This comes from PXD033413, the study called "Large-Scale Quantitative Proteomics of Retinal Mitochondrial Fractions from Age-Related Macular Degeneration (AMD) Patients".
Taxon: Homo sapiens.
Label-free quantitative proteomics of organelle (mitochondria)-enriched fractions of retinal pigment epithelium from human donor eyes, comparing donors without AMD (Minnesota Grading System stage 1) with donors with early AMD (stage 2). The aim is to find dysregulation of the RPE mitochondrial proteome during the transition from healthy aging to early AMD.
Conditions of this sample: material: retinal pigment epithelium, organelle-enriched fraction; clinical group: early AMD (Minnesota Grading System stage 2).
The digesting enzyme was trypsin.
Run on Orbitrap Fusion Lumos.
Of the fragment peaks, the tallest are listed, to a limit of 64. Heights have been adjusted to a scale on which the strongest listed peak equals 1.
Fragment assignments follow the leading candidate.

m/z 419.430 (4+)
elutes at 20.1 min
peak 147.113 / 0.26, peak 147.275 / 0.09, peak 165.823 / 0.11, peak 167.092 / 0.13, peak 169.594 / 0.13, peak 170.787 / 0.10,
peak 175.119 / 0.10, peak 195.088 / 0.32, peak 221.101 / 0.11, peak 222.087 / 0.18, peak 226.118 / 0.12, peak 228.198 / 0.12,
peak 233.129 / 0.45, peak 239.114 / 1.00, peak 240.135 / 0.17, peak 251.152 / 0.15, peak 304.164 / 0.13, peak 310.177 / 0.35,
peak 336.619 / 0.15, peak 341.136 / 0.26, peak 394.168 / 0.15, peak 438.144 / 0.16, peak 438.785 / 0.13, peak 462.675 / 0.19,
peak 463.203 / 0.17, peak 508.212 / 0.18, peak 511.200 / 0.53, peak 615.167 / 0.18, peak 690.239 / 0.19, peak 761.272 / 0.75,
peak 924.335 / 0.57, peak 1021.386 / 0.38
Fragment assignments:
y6: 761.272
y7: 924.335
y7^2+: 462.675
y8: 1021.386
y8^2+: 511.200
y13^4+: 394.168
b2: 239.114
b2-H2O: 221.101
b5-H2O: 508.212
Proposed sequence: THTGEKPYHC[+57.0215]LDC[+57.0215]G
Reliability: fairly confident, 85%
Modifications: carbamidomethylation on C10 and carbamidomethylation on C13
Protein match: Transcriptional repressor RHIT (ZNF205, O95201)
Location: 469-482
Stretches of unproven order: T3-K6, H9-G14